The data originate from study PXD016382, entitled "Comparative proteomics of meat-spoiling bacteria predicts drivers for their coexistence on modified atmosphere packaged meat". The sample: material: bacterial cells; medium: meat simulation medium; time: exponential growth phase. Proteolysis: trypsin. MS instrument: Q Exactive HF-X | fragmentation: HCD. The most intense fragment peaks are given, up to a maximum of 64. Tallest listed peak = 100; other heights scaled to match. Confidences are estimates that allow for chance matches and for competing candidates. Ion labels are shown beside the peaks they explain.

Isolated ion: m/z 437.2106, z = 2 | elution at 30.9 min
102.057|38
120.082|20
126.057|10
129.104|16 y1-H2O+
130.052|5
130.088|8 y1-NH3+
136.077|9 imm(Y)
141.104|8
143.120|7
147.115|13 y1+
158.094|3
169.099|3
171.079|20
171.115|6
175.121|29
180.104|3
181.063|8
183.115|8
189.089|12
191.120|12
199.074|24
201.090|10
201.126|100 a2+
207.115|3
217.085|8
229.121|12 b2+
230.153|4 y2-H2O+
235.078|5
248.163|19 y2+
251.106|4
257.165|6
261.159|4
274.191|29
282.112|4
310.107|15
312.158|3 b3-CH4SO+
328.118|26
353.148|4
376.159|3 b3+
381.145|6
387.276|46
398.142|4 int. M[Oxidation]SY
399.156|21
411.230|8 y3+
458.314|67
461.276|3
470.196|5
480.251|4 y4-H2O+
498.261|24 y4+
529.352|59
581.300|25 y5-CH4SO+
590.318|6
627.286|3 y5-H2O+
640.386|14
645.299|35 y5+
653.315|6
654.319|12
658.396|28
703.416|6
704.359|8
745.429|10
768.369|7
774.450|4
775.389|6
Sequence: DLM[Oxidation]SYTK [almost certain]
PTMs: oxidation on M3
Chemical formula: C37H60N8O14S
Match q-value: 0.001
Neutral mass: 872.407 Da
Order not fixed by the main ion series: D1-L2
Probable co-eluting peptide: ESEAALVR/2 at m/z 437.74, with 175.121 (y1+); 217.085 (b2+); 274.191 (y2+); 387.276 (y3+); 458.314 (y4+); 529.352 (y5+); 658.396 (y6+); 745.429 (y7+)